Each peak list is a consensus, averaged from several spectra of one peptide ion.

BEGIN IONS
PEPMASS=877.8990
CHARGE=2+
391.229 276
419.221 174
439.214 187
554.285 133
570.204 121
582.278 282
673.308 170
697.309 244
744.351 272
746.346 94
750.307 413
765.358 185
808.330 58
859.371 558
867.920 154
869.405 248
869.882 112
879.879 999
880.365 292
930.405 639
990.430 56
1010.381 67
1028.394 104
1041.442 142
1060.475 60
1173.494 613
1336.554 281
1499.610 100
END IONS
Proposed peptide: VGVYYDQADAYAEYK 0.99
Modifications: none | Molecular formula: C81H111N17O27 | Calculated monoisotopic mass: 1753.7835 Da | Bond coverage: 9 of 14 | Order not shown by the fragments: V1-V3, Y11-A12, E13-K15
What each peak is: y(3) = 439.21; y(5) = 673.31; y(6) = 744.35; y(7) = 859.37; y(8) = 930.41; y(10) = 1173.49; y(11) = 1336.55; y(12) = 1499.61; y(12)++ = 750.31; b(4) = 419.22; b(5) = 582.28; b(6) = 697.31; y(9)-NH3 = 1041.44; b(7)-NH3 = 808.33; a(4) = 391.23; a(5) = 554.29; internal YYDQ = 570.20

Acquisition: Sampled organism(s): Zea mays. Peptides were fragmented with CID.